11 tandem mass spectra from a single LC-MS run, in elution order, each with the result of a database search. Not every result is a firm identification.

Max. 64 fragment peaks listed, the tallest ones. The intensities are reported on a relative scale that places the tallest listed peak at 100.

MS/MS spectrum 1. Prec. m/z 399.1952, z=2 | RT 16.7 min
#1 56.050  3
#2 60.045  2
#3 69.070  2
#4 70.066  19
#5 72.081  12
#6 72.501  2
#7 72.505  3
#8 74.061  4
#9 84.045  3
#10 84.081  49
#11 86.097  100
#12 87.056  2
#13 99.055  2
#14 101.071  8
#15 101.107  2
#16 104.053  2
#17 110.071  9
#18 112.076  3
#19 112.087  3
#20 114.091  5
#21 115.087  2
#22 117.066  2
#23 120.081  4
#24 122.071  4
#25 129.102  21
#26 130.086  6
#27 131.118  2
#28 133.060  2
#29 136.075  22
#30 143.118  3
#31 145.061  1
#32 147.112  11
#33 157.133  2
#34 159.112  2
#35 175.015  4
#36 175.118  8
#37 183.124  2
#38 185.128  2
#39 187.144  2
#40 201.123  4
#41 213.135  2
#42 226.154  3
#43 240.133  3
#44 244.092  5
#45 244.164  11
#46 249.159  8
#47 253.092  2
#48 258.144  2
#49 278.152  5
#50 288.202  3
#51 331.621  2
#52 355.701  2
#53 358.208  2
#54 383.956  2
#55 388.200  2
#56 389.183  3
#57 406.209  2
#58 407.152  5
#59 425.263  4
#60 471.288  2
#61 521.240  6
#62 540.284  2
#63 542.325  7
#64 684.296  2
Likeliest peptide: YDIAGMK - 0.75
Neutral mass: 796.376 Da
Peak labels: 147.112 y1, 278.152 y2, 406.209 y4, 129.102 y1-H2O, 130.086 y1-NH3, 388.200 y4-H2O, 389.183 y4-NH3, 84.081 K-NH3 immonium, 86.097 L/I immonium, 101.107 K immonium, 104.053 M immonium, 136.075 Y immonium

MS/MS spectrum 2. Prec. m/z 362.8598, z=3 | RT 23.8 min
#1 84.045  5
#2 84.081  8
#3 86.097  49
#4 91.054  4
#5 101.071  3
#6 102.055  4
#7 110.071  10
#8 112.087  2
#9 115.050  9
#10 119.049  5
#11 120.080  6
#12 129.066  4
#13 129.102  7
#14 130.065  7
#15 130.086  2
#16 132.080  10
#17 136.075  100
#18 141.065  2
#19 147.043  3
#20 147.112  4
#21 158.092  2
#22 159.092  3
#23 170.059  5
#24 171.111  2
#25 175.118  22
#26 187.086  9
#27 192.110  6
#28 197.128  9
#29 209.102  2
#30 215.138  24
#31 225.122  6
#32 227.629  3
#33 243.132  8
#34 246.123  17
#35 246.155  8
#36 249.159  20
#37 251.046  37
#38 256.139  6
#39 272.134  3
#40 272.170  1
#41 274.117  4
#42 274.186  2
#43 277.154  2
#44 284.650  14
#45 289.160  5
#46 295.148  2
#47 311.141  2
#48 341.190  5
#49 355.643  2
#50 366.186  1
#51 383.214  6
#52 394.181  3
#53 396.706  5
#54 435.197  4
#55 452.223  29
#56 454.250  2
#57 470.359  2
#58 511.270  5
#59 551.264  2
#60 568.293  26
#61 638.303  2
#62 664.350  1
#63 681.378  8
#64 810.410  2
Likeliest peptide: YLELGGAHAR - 0.99
Modified residues: none
Molecular formula: C48H75N15O14
Theoretical neutral mass: 1085.5618 Da
Protein: Peptidase C14 caspase domain-containing protein (NITMOv2_3180, A0A0K2GFF4)
Neutral mass: 1085.558 Da
Peak labels: 175.118 y1, 246.155 y2, 383.214 y3, 192.110 y3++, 454.250 y4, 227.629 y4++, 511.270 y5, 256.139 y5++, 568.293 y6, 284.650 y6++, 681.378 y7, 341.190 y7++, 810.410 y8, 277.154 b2, 158.092 y1-NH3, 366.186 y3-NH3, 551.264 y6-NH3, 664.350 y7-NH3, 396.706 y8-H2O++, 249.159 a2, 101.071 GA-CO internal, 115.050 GG internal, 129.066 GA internal, 171.111 LG internal, 209.102 AH internal, 215.138 LE-CO internal, 225.122 LE-H2O internal, 243.132 LE internal, 84.045 E-H2O immonium, 86.097 L/I immonium, 102.055 E immonium, 110.071 H immonium, 112.087 R-NH3 immonium, 136.075 Y immonium

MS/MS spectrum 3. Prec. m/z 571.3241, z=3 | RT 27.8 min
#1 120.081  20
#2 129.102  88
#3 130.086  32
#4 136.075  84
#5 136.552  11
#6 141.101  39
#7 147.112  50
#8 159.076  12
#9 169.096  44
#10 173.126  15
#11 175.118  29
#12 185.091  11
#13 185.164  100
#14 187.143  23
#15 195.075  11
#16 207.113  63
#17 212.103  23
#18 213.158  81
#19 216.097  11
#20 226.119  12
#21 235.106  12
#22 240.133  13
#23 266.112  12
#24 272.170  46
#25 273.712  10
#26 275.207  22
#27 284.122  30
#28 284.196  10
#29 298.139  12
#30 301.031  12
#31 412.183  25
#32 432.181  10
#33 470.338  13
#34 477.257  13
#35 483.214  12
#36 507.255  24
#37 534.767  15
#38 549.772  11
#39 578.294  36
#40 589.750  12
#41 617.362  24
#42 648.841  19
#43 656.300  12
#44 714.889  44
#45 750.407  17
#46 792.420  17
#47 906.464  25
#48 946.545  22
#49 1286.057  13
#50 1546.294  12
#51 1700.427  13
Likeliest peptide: VLAPADQATEVDKVKK - 0.90
Modified residues: none
Molecular formula: C75H130N20O25
Theoretical neutral mass: 1710.9516 Da
Protein: Inosine-5'-monophosphate dehydrogenase (guaB, A0A0K2G9X3)
Neutral mass: 1710.950 Da
Peak labels: 147.112 y1, 275.207 y2, 946.545 y8, 714.889 y13++, 750.407 y14++, 213.158 b2, 284.196 b3, 129.102 y1-H2O, 130.086 y1-NH3, 185.164 a2, 240.133 APA internal, 284.122 PAD internal, 412.183 PADQ internal

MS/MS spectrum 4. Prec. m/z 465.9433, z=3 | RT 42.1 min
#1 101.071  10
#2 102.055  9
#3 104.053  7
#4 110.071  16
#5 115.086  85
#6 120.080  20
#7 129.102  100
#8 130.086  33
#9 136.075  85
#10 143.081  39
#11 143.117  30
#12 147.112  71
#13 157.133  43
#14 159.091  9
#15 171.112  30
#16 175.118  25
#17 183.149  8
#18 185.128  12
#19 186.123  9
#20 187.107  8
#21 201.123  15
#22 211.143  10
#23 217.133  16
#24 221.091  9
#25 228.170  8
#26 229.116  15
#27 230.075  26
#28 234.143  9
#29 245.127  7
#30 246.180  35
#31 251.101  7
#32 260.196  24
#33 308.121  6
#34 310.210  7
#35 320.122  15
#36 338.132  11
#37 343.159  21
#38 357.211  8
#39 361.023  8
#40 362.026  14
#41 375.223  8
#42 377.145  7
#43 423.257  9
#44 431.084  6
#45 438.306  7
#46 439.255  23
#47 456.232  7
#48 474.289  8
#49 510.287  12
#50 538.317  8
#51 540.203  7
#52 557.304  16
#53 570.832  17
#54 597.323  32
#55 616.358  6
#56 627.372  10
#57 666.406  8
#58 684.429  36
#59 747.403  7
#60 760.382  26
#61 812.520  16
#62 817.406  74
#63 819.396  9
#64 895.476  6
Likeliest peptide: AAIDNVKPIVEVK - 0.99
Modified residues: none
Molecular formula: C63H110N16O19
Theoretical neutral mass: 1394.8133 Da
Protein: Small ribosomal subunit protein uS7 (rpsG, A0A0K2G9L3)
Neutral mass: 1394.808 Da
Peak labels: 147.112 y1, 246.180 y2, 375.223 y3, 474.289 y4, 684.429 y6, 812.520 y7, 570.832 y10++, 627.372 y11++, 143.081 b2, 129.102 y1-H2O, 130.086 y1-NH3, 357.211 y3-H2O, 616.358 b12-H2O++, 115.086 a2, 228.170 a3, 310.210 PIV internal, 343.159 IDN internal, 438.306 VKPI internal, 439.255 PIVE internal, 538.317 PIVEV internal, 102.055 E immonium

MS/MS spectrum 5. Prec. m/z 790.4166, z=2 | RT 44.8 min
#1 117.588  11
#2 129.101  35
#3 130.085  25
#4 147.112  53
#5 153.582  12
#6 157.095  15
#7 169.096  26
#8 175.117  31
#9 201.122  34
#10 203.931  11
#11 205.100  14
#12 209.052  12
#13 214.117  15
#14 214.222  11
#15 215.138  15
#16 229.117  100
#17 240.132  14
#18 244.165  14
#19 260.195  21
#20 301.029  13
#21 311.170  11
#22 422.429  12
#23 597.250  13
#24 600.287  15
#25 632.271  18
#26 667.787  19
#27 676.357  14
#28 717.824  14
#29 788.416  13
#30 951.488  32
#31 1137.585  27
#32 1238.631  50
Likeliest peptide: VEITSVYGRDEALK - 0.99
Modified residues: none
Molecular formula: C69H114N18O24
Theoretical neutral mass: 1578.8253 Da
Protein: inorganic diphosphatase (ppa, A0A0K2GBL8)
Neutral mass: 1578.819 Da
Peak labels: 147.112 y1, 260.195 y2, 788.416 y7, 951.488 y8, 1137.585 y10, 1238.631 y11, 676.357 y12++, 229.117 b2, 129.101 y1-H2O, 130.085 y1-NH3, 201.122 a2, 215.138 IT internal

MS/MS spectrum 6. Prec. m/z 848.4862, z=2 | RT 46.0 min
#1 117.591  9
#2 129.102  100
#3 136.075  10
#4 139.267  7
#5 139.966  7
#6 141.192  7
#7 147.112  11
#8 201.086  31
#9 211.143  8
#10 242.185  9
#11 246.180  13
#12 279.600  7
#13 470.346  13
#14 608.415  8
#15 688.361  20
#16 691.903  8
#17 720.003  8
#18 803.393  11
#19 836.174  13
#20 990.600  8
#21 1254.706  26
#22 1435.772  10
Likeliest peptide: EAIKPLLKDPDMVVK - 0.99
Modified residues: none
Molecular formula: C77H134N18O22S
Theoretical neutral mass: 1694.9641 Da
Protein: HEAT repeat domain-containing protein (NITMOv2_1179, A0A0K2G9J4)
Neutral mass: 1694.958 Da
Peak labels: 147.112 y1, 246.180 y2, 688.361 y6, 803.393 y7, 1254.706 y11, 691.903 y12++, 201.086 b2, 129.102 y1-H2O, 990.600 b9-H2O

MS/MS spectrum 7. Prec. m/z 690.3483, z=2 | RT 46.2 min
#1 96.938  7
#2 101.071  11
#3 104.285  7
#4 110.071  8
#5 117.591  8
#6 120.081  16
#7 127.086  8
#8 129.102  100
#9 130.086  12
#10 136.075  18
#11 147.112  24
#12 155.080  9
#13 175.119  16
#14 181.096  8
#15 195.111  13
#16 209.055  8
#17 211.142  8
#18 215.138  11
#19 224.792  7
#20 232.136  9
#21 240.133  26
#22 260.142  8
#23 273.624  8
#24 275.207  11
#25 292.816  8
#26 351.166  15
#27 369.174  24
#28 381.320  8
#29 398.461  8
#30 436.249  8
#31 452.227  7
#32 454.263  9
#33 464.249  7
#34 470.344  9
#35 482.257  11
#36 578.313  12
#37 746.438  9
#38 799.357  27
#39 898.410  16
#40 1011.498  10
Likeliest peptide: [Gln->pyro-Glu]-QKELVDDYMKK - 0.90
Modified residues: cyclisation to pyroglutamate on the N-terminus
Molecular formula: C61H98N14O20S
Theoretical neutral mass: 1378.6803 Da
Protein: Putative Periplasmic chaperone Skp (NITMOv2_1689, A0A0K2GB62)
Neutral mass: 1378.682 Da
Peak labels: 147.112 y1, 275.207 y2, 799.357 y6, 1011.498 y8, 240.133 b2, 369.174 b3, 482.257 b4, 129.102 y1-H2O, 130.086 y1-NH3, 351.166 b3-H2O, 464.249 b4-H2O, 454.263 a4, 101.071 Q immonium, 136.075 Y immonium

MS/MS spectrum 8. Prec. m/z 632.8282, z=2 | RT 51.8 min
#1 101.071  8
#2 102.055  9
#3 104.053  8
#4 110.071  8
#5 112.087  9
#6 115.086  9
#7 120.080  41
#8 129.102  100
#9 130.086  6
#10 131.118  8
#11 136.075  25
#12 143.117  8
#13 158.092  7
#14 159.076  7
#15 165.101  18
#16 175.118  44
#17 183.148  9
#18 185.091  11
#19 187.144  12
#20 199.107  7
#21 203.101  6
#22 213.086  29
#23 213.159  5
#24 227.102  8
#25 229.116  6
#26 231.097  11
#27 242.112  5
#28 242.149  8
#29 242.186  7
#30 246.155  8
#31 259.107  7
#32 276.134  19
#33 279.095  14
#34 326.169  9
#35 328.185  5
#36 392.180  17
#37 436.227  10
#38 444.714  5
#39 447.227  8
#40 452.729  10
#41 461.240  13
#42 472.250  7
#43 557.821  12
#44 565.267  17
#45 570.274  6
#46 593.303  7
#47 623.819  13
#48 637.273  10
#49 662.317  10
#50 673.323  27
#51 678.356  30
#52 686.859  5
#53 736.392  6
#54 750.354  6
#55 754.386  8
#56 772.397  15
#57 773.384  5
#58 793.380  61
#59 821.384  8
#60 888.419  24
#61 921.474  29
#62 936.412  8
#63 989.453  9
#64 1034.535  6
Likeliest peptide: ETLKDIENFR - 0.99
Modified residues: none
Molecular formula: C55H89N15O19
Theoretical neutral mass: 1263.6459 Da
Protein: PorV/PorQ family protein (NITMOv2_2288, A0A0K2GCV8)
Neutral mass: 1263.642 Da
Peak labels: 175.118 y1, 436.227 y3, 565.267 y4, 678.356 y5, 793.380 y6, 921.474 y7, 461.240 y7++, 231.097 b2, 158.092 y1-NH3, 452.729 y7-NH3++, 213.086 b2-H2O, 326.169 b3-H2O, 570.274 b5-NH3, 102.055 a1, 203.101 a2, 623.819 p-H2O++, 112.087 R-NH3 immonium, 120.080 F immonium

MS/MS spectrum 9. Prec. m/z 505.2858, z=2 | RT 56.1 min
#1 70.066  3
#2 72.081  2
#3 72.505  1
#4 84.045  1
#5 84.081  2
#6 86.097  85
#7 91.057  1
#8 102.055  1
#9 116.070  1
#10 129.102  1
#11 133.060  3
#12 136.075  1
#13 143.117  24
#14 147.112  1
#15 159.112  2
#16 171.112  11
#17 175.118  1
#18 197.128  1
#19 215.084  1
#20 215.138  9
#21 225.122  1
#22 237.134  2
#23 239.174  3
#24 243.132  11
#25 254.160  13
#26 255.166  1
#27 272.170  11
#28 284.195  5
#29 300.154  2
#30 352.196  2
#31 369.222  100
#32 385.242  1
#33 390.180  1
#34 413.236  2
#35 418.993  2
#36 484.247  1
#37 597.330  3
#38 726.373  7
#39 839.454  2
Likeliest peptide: GLIELDPRP - 0.99
Modified residues: none
Molecular formula: C45H76N12O14
Theoretical neutral mass: 1008.5604 Da
Protein: Transcriptional regulatory protein LiaR (liaR, A0A0K2G7I0)
Neutral mass: 1008.557 Da
Peak labels: 116.070 y1, 272.170 y2, 369.222 y3, 484.247 y4, 597.330 y5, 726.373 y6, 839.454 y7, 171.112 b2, 284.195 b3, 413.236 b4, 254.160 y2-H2O, 352.196 y3-NH3, 143.117 a2, 385.242 a4, 215.138 IE-CO internal, 225.122 IE-H2O internal, 243.132 IE internal, 70.066 P immonium, 84.045 E-H2O immonium, 86.097 L/I immonium, 102.055 E immonium

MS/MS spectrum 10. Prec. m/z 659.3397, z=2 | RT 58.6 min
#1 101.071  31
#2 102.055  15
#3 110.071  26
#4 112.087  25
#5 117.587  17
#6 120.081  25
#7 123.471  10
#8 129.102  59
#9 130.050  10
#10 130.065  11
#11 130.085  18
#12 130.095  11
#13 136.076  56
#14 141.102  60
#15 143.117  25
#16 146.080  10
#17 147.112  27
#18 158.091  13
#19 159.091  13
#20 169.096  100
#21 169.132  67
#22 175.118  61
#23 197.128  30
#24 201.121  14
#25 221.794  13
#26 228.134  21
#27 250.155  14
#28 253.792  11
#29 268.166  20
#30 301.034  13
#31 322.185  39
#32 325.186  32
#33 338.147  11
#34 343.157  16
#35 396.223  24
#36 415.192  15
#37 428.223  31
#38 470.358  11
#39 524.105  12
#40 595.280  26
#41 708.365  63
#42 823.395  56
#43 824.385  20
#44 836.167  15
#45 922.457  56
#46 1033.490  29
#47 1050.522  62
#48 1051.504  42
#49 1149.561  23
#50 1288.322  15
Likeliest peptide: APVQVDIGSEFR - 0.99
Modified residues: none
Molecular formula: C58H92N16O19
Theoretical neutral mass: 1316.6725 Da
Protein: Glutamine--fructose-6-phosphate aminotransferase [isomerizing] (glmS, A0A0K2GGT3)
Neutral mass: 1316.665 Da
Peak labels: 175.118 y1, 322.185 y2, 595.280 y5, 708.365 y6, 823.395 y7, 922.457 y8, 1050.522 y9, 169.096 b2, 268.166 b3, 396.223 b4, 158.091 y1-NH3, 1033.490 y9-NH3, 250.155 b3-H2O, 141.102 a2, 169.132 PV-CO internal, 197.128 PV internal, 228.134 VQ internal, 325.186 PVQ internal, 101.071 Q immonium, 102.055 E immonium, 112.087 R-NH3 immonium, 120.081 F immonium

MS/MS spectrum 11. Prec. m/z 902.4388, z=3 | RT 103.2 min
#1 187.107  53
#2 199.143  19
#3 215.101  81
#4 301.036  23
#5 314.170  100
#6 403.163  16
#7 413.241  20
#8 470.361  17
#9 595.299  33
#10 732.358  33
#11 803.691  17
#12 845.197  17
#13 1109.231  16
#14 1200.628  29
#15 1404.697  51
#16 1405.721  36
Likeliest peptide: DVVVMAGDGGTADIGFQQVLHSWFR - 0.90
Modified residues: none
Molecular formula: C121H181N33O36S
Theoretical neutral mass: 2704.3068 Da
Protein: 2-oxoacid:ferredoxin oxidoreductase, beta subunit (forB, A0A0K2G8D4)
Neutral mass: 2704.295 Da
Peak labels: 595.299 y4, 732.358 y5, 1200.628 y9, 1404.697 y11, 215.101 b2, 314.170 b3, 413.241 b4, 187.107 a2, 199.143 VV internal

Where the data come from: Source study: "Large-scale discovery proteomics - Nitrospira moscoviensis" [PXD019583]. Sample species: Nitrospira moscoviensis. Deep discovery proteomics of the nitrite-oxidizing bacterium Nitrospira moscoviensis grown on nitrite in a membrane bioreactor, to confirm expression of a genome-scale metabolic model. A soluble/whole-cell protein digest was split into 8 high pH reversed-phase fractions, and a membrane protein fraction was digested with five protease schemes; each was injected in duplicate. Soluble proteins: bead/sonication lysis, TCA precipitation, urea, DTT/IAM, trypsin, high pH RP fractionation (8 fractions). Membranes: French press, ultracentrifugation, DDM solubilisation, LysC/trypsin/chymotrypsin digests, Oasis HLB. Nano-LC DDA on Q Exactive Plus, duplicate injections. Proteins were digested with trypsin.